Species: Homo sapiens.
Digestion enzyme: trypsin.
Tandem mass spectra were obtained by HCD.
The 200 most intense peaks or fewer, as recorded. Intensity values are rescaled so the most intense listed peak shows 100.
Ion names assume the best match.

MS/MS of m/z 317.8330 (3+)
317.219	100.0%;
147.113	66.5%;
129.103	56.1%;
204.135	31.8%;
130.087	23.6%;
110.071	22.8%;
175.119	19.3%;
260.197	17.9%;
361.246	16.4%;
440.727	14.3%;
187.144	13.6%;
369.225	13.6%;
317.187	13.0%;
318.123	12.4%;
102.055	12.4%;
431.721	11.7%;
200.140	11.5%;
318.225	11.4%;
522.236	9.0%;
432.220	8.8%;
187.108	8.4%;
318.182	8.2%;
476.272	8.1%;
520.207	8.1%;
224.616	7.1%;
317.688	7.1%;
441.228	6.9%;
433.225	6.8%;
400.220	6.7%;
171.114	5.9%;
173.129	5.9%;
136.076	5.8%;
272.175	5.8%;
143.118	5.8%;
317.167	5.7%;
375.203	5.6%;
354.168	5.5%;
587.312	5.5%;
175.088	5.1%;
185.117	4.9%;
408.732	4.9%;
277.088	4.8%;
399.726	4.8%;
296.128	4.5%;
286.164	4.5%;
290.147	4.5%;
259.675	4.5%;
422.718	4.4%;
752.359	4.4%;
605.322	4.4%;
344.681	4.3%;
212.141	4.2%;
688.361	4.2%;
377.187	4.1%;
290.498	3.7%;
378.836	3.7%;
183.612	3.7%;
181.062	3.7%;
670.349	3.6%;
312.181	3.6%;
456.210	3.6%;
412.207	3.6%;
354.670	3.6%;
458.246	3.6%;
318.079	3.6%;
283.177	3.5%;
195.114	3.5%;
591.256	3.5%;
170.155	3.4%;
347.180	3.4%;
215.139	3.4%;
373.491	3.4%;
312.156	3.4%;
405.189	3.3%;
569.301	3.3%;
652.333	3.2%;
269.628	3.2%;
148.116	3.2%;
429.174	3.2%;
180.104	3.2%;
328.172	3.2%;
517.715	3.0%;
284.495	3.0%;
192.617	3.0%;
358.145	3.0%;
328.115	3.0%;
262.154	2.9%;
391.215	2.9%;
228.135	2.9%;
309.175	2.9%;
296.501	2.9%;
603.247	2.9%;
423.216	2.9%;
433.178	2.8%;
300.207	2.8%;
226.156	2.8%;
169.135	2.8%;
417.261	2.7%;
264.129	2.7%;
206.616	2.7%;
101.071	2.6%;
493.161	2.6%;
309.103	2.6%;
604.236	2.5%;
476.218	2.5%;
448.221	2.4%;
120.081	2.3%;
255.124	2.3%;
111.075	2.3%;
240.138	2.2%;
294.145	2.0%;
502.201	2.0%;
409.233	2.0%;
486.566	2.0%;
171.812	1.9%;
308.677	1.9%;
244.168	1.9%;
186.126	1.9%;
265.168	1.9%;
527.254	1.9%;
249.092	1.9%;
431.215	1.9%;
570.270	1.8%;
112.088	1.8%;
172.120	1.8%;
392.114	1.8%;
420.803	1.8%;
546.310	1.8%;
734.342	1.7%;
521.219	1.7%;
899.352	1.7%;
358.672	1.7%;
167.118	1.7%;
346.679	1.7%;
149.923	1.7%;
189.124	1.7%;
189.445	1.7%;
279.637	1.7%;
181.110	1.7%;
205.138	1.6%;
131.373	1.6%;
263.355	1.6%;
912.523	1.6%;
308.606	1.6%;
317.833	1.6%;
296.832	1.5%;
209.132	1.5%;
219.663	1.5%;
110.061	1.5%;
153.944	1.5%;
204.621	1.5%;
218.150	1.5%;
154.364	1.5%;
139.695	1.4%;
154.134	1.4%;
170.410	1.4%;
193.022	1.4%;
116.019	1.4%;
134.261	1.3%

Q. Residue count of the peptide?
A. 8 residues.

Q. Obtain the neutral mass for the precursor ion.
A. By the relation M = (m/z − 1.00728) × 3, M is 950.477 Da.

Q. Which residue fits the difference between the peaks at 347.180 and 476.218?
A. The spacing comes out at 129.038. That corresponds to glutamate (E), residue mass 129.043.

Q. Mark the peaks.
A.
147.11  y1 +K
260.20  y2 +L
361.25  y3 +T
476.27  y4 +D
605.32  y5 +E
752.36  y6 +M(+15.99)
440.73  y7++ +K
200.14  b2 +AK
347.18  b3 +M(+15.99)
476.22  b4 +E
296.13  b5++ +D
129.10  y1-H2O
130.09  y1-NH3
172.12  y3-H2O++
734.34  y6-H2O
431.72  y7-H2O++
283.18  b3-CH4SO
448.22  a4
296.50  p-CH4SO+++
312.16  p-NH3+++
317.83  p+++
392.11  int. M(+15.99)ED
493.16  int. M(+15.99)EDT
520.21  int. KM(+15.99)ED
102.06  immonium E
148.12  y1 13C
296.83  p-CH4SO+++ 13C
432.22  y7-H2O++ 13C
441.23  y7++ 13C

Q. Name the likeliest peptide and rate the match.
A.
#1 AKM(+15.99)EDTLK (near certain, 99%)

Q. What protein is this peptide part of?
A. Glycine--tRNA ligase (GARS1, P41250), residues 122 to 129.

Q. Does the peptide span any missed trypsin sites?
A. The chain stayed uncut after K2, which makes 1.